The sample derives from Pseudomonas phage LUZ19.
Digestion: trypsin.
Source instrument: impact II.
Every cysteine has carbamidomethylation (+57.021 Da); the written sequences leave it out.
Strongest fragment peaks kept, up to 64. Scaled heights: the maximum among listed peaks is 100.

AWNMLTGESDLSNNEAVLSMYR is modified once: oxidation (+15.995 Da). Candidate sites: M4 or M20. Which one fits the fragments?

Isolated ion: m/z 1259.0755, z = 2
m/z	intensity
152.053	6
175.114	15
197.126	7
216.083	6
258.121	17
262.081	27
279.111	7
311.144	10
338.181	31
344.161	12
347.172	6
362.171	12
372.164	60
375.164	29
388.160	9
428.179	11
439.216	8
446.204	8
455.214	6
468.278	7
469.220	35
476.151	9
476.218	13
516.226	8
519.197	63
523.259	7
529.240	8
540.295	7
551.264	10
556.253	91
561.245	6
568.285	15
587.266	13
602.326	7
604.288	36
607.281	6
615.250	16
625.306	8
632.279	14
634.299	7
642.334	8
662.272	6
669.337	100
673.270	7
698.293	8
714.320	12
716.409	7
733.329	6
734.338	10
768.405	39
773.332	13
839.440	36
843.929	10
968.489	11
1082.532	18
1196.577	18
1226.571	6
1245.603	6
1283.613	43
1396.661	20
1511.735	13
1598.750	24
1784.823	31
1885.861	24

Fits M4, not M20: b4 at 519.197, y4 at 556.253 and y5 at 669.337. The modification is assigned to M4: AWNM(ox)LTGESDLSNNEAVLSMYR.

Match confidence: 99%
Explained peaks: 338.181 y2, 469.220 y3, 556.253 y4, 669.337 y5, 768.405 y6, 839.440 y7, 968.489 y8, 1082.532 y9, 1196.577 y10, 1283.613 y11, 1396.661 y12, 1511.735 y13, 1598.750 y14, 1784.823 y16, 1885.861 y17, 258.121 b2, 372.164 b3, 519.197 b4, 632.279 b5, 733.329 b6, 568.285 b5-CH4SO, 615.250 b5-NH3, 773.332 b7-NH3, 604.288 a5, 344.161 internal M(ox)LT-H2O, 362.171 internal M(ox)LT, 476.218 internal NM(ox)LT, 561.245 internal WNM(ox)L